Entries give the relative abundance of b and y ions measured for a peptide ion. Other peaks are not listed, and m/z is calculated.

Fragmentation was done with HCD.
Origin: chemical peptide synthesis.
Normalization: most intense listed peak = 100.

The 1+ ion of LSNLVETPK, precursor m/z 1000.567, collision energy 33
147.11 11 y_1
201.12 3 b_2
244.17 64 y_2
315.17 100 b_3
345.21 61 y_3
428.25 71 b_4
474.26 39 y_4
527.32 28 b_5
573.32 22 y_5
656.36 15 b_6
686.41 8 y_6
757.41 19 b_7
800.45 6 y_7
887.48 7 y_8

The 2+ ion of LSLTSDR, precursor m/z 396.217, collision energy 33
175.12 77 y_1
201.12 28 b_2
290.15 4 y_2
296.16 1 y_5++
377.18 25 y_3
478.23 76 y_4
591.31 72 y_5
678.34 100 y_6

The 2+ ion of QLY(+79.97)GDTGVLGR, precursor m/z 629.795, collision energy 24
175.12 7 y_1
232.14 68 y_2
242.15 20 b_2
345.22 100 y_3
359.20 1 y_7++
444.29 12 y_4
485.18 5 b_3
501.31 50 y_5
509.22 16 y_9++
565.77 14 y_10++
602.36 47 y_6
657.23 3 b_5
717.39 14 y_7
774.41 41 y_8
914.37 3 b_8
1017.44 54 y_9
1027.45 8 b_9
1130.52 4 y_10

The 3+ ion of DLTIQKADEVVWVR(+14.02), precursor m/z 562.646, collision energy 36
189.13 40 y_1
229.12 37 b_2
287.18 1 y_4++
288.20 23 y_2
330.17 18 b_3
443.24 7 b_8++
474.28 99 y_3
558.31 22 y_9++
571.31 3 b_5
573.35 100 y_4
622.34 6 y_10++
672.42 30 y_5
678.89 4 y_11++
729.41 12 y_12++
770.44 3 b_7
801.46 22 y_6
885.47 9 b_8
916.49 33 y_7
987.53 68 y_8
1014.51 13 b_9
1113.58 3 b_10
1115.62 28 y_9
1243.68 9 y_10

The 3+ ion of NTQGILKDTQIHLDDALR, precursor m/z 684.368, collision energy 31
175.12 25 y_1
216.10 35 b_2
288.20 2 y_2
344.16 12 b_3
359.24 48 y_3
401.18 25 b_4
420.22 56 y_7++
474.27 29 y_4
476.76 10 y_8++
486.26 10 b_9++
514.26 15 b_5
540.79 4 y_9++
550.29 4 b_10++
589.29 52 y_5
591.32 38 y_10++
627.35 4 b_6
648.83 29 y_11++
675.36 17 b_12++
702.38 88 y_6
712.88 50 y_12++
769.42 81 y_13++
825.96 15 y_14++
839.44 100 y_7
846.93 31 b_15++
854.47 83 y_15++
870.47 15 b_8
882.45 8 b_16++
918.50 19 y_16++
952.52 31 y_8
1080.58 8 y_9
1099.57 10 b_10
1181.63 12 y_10
1212.66 8 b_11
1296.65 17 y_11
1424.75 4 y_12

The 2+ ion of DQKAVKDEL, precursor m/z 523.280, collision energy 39
132.10 100 y_1
244.09 75 b_2
372.19 12 b_3
393.21 27 b_7++
401.74 31 y_7++
443.22 47 b_4
465.77 10 y_8++
504.27 81 y_4
542.29 31 b_5
603.33 51 y_5
670.39 13 b_6
674.37 78 y_6
785.42 21 b_7
802.47 67 y_7

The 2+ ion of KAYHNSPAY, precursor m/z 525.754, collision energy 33
182.08 83 y_1
200.14 7 b_2
253.12 21 y_2
307.66 12 b_5++
350.17 93 y_3
351.17 89 b_6++
363.20 11 b_3
399.70 73 b_7++
435.22 91 b_8++
437.20 15 y_4
500.26 38 b_4
551.25 2 y_5
614.30 20 b_5
688.30 14 y_6
701.34 100 b_6
798.39 5 b_7
869.43 59 b_8
922.41 10 y_8

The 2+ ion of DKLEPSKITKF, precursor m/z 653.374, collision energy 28
166.09 3 y_1
244.13 41 b_2
294.18 21 y_2
357.21 33 b_3
395.23 14 y_3
410.75 4 y_7++
486.26 63 b_4
508.31 7 y_4
531.81 8 y_9++
570.83 85 b_10++
583.31 2 b_5
595.86 40 y_10++
636.41 2 y_5
670.34 1 b_6
723.44 3 y_6
798.44 6 b_7
820.49 100 y_7
911.52 13 b_8
949.54 35 y_8
1012.57 20 b_9
1062.62 41 y_9